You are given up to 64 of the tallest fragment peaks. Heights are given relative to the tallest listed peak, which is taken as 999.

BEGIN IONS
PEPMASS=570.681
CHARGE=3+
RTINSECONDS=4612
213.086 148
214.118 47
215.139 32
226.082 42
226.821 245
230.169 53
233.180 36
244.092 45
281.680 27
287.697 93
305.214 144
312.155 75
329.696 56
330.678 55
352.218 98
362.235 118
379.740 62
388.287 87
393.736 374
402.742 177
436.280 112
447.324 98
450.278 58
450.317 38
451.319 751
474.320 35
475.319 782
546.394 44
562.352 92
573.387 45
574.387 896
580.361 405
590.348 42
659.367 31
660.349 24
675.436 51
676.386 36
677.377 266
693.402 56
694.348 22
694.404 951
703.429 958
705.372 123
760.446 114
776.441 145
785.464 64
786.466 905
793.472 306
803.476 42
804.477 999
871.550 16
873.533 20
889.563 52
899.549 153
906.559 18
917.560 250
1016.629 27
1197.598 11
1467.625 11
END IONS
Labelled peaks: 214.118 = internal-VN; 215.139 = internal-TL; 226.082 = internal-NE-H2O; 244.092 = internal-NE; 281.680 = y2-H2O 2+; 305.214 = cleaved tag; 362.235 = b1; 447.324 = a2; 451.319 = y1; 475.319 = b2; 546.394 = a3; 562.352 = y2-H2O; 574.387 = b3; 580.361 = y2; 675.436 = a4; 676.386 = y3-H2O; 677.377 = y3-NH3; 694.404 = y3; 703.429 = b4; 776.441 = y4-NH3; 786.466 = b5-H2O; 793.472 = y4; 804.477 = b5; 889.563 = a6; 899.549 = b6-H2O; 906.559 = y5; 917.560 = b6; 1016.629 = b7
Hits:
1. (tmtpro)-GIVETLVNEK(tmtpro), probability 99%
Chemical formula: C64[13C]14H134N14[15N]4O23; Calculated mass: 1709.0220 Da; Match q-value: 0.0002; Source protein: DNA gyrase subunit B (gyrB, Q6MRR8); Residues whose order the peaks leave open: none

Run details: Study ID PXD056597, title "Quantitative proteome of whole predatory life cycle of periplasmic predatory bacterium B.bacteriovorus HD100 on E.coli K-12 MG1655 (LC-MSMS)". The sample was obtained from Bdellovibrio bacteriovorus HD100. Sample conditions: strain: HD100 and K-12 MG1655; material: cell pellet; genotype: wild type; medium: Ca/HEPES buffer. The digest was prepared with trypsin. Measurements were performed with Orbitrap Fusion Lumos as the instrument.